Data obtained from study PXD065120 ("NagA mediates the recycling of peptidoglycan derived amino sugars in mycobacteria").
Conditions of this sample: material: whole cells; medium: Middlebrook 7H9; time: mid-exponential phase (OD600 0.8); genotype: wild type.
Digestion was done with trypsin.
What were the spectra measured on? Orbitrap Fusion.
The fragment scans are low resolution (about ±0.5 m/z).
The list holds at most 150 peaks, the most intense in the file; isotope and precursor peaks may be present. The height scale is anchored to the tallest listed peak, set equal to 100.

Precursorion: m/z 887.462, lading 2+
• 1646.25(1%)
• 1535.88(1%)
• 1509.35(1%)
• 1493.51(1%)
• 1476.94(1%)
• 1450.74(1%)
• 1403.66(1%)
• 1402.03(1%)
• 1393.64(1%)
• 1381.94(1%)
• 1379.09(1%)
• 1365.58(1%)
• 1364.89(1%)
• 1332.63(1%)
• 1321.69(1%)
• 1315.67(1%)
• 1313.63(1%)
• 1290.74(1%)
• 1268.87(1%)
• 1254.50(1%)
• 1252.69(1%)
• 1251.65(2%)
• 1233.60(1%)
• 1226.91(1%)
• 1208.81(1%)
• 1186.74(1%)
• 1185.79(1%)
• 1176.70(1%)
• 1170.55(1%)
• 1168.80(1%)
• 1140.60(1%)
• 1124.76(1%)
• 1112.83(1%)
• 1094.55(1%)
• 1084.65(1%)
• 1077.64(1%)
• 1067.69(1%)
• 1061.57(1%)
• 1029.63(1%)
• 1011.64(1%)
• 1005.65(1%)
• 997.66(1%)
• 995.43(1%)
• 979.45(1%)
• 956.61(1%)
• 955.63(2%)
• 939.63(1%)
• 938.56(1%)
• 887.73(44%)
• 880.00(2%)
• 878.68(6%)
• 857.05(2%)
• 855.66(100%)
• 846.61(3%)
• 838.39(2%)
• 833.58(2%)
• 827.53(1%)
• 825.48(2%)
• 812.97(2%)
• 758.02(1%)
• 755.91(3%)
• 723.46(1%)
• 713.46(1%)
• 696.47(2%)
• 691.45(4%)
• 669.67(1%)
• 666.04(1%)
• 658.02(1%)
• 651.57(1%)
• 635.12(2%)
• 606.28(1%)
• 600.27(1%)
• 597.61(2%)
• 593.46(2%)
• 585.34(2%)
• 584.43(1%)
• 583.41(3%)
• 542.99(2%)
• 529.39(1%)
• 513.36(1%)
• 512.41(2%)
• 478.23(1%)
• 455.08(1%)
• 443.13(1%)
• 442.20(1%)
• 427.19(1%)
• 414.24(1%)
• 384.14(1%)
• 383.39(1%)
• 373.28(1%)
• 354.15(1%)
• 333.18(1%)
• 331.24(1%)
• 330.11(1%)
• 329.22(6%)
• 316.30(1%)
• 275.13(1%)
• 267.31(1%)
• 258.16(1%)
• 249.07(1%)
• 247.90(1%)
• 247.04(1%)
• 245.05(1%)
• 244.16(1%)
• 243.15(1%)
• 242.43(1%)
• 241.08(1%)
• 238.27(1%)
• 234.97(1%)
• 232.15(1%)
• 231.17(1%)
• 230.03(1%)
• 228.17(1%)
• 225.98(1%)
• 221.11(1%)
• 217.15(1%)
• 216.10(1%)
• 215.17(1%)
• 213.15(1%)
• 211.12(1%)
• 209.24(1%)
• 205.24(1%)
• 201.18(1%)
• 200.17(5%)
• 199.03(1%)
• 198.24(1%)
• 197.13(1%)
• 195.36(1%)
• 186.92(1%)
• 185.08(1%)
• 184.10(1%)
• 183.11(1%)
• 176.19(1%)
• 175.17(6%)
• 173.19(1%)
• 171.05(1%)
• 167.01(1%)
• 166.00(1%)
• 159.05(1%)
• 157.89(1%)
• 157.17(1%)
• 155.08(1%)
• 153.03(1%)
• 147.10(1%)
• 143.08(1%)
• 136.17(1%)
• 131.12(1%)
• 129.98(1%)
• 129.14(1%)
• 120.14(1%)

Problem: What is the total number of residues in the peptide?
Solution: A total of 15 residues.

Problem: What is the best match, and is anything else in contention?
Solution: AQEIM(ox)TELEIAPTRR
ID confidence: 99%

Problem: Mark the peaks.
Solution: y1 at 175.17; b2 at 200.17; b3 at 329.22; y5-NH3 at 583.41; y6-NH3 at 696.47; y7-NH3 at 825.48; prec-H2O^2 at 878.68; y5-NH3 iso1 at 584.43

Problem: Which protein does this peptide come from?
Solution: Integration host factor (mIHF, A0QWS8), residues 72 to 86.

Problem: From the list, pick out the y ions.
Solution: y1.

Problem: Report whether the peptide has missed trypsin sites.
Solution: 1; cleavage was missed after R14.

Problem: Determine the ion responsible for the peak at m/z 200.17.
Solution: m/z 200.17, ion b2, the first 2 residues (AQ), charge 1+.